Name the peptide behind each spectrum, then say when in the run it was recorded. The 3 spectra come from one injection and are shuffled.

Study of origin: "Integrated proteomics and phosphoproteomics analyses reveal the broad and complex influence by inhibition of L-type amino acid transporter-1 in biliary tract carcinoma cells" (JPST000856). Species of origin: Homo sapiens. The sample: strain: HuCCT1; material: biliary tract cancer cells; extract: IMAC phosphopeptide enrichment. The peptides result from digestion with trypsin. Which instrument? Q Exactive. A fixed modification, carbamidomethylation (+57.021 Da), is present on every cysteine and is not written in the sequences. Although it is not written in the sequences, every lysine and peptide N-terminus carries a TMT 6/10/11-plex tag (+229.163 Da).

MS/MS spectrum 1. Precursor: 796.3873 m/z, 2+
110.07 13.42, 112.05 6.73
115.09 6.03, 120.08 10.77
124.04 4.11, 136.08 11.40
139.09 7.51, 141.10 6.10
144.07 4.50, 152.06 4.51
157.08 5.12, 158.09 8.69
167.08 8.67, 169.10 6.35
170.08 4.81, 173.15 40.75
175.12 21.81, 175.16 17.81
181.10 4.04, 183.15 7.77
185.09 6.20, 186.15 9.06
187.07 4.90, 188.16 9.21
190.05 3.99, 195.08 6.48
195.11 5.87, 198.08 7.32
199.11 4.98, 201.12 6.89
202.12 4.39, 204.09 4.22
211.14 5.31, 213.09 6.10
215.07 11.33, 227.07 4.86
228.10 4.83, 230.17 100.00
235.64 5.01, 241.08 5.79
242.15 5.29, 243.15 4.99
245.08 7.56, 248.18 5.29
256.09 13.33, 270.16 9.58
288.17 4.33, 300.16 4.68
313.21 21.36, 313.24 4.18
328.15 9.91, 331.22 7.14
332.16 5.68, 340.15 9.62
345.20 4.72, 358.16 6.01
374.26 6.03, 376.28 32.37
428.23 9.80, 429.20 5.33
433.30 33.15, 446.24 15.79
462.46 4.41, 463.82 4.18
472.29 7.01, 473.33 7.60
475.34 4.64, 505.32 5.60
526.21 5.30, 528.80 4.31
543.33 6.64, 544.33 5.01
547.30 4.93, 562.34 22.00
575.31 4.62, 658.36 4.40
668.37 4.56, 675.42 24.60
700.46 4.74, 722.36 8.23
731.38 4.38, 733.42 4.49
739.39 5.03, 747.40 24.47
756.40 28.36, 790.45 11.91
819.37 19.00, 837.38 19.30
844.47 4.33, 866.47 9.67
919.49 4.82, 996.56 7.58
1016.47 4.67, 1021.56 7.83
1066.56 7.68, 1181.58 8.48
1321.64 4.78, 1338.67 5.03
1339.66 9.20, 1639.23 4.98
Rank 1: T(ph)DFEDIEGK
Certainty: firm
Annotated peaks: {"imm(F)": 120.08, "tag ion": 230.17, "int. IEG": 300.16, "int. EDI-H2O": 340.15, "int. EDI": 358.16, "y1+": 376.28, "b2-H3PO4+": 428.23, "y2+": 433.30, "b2+": 526.21, "y3-H2O+": 544.33, "y3+": 562.34, "b3-H3PO4+": 575.31, "y4+": 675.42, "parent-H3PO4++": 747.40, "y5+": 790.45, "b5-H3PO4+": 819.37, "y6+": 919.49, "y7+": 1066.56, "y8+": 1181.58}
Recorded at 71.6 min

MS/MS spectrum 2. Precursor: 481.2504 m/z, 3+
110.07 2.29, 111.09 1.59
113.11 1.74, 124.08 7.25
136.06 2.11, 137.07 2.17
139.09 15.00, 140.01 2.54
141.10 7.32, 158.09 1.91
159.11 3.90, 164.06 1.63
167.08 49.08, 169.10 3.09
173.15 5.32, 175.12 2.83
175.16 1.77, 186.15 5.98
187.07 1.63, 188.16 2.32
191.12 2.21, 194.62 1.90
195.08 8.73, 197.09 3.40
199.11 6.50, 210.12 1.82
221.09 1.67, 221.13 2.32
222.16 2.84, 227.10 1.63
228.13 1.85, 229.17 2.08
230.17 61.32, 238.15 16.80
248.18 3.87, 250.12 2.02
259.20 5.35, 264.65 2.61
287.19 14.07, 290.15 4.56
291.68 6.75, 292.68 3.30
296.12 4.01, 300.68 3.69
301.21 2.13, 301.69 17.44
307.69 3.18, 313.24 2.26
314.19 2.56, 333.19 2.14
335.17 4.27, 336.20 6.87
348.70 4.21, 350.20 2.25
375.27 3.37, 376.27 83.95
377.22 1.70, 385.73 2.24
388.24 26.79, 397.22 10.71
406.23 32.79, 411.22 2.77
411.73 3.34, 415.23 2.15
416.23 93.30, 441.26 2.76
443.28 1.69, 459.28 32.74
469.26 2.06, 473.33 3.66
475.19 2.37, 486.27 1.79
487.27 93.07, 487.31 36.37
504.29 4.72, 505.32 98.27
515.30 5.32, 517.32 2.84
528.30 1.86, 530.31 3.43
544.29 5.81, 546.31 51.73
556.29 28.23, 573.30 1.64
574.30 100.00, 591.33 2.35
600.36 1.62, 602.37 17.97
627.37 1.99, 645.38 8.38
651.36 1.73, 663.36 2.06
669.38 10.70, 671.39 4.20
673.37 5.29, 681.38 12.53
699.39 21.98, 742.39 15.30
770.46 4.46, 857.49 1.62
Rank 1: GEASVS(ph)PEK
Certainty: firm
Annotated peaks: {"int. PE-CO": 199.11, "int. PE": 227.10, "tag ion": 230.17, "a1+": 259.20, "b1+": 287.19, "y3-H2O++": 292.68, "y3++": 301.69, "y4-H3PO4++": 336.20, "y1+": 376.27, "y5-H3PO4++": 385.73, "a2+": 388.24, "b2+": 416.23, "a3+": 459.28, "b3-H2O+": 469.26, "b3+": 487.27, "y2-H2O+": 487.31, "y2+": 505.32, "a4+": 546.31, "b4-H2O+": 556.29, "b4+": 574.30, "y3+": 602.37, "a5+": 645.38, "y4-H3PO4+": 671.39, "b5+": 673.37, "b6-H3PO4+": 742.39, "y5-H3PO4+": 770.46, "y6-H3PO4+": 857.49}
Recorded at 45.9 min

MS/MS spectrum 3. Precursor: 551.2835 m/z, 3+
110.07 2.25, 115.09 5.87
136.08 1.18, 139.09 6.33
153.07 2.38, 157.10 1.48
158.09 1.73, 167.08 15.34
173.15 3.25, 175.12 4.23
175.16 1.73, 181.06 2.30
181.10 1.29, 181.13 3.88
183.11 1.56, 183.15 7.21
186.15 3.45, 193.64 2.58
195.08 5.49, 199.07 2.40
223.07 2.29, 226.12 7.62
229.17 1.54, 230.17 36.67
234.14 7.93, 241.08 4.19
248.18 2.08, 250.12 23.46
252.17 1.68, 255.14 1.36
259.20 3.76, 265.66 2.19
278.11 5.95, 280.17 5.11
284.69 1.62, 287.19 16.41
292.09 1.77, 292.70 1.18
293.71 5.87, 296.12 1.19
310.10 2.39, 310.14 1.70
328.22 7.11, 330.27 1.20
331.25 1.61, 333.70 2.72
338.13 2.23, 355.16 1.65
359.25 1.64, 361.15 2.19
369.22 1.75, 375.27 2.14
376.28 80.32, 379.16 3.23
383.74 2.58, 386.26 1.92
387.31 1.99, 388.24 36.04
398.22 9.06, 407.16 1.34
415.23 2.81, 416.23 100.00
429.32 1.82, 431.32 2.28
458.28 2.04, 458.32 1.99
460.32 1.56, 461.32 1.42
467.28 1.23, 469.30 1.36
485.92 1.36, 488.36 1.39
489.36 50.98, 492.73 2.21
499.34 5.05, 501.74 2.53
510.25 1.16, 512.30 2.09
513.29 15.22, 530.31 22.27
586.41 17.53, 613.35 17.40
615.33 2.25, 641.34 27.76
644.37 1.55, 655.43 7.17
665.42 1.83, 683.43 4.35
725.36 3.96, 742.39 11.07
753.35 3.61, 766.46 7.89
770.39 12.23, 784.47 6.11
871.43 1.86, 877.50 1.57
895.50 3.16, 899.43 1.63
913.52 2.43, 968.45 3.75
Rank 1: GEPQEES(ph)PLK
Certainty: firm
Annotated peaks: {"int. PQ": 226.12, "tag ion": 230.17, "a1+": 259.20, "b1+": 287.19, "y3++": 293.71, "y4-H3PO4++": 328.22, "int. EPQ": 355.16, "y1-NH3+": 359.25, "y1+": 376.28, "a2+": 388.24, "b2-H2O+": 398.22, "b2+": 416.23, "y2+": 489.36, "b3+": 513.29, "y3+": 586.41, "a4+": 613.35, "b4+": 641.34, "y4-H3PO4+": 655.43, "a5+": 742.39, "b5-NH3+": 753.35, "b5+": 770.39, "y5-H3PO4+": 784.47, "a6+": 871.43, "b6+": 899.43, "y6-H3PO4+": 913.52, "b7-H3PO4+": 968.45}
Recorded at 51.9 min